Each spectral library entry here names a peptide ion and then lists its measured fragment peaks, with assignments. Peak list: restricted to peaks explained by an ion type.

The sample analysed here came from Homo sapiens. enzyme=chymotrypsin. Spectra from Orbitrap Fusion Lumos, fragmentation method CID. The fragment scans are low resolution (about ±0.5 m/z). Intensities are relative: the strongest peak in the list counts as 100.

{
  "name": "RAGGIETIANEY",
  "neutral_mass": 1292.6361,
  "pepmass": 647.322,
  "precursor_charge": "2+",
  "peakList": {"293.18": [7, "y2-H2O"], "425.30": [7, "y3"], "479.37": [6, "y4-NH3"], "496.34": [14, "y4"], "557.18": [100, "b11 2+"], "584.44": [11, "b6"], "609.31": [8, "y5"], "638.58": [25, "parent-H2O 2+"], "685.43": [7, "b7"], "798.50": [37, "b8"], "799.52": [16, "b8 13C"], "869.51": [23, "b9"], "870.51": [11, "b9 13C"], "983.55": [13, "b10"], "984.59": [6, "b10 13C"]}
}
Conf.: almost certain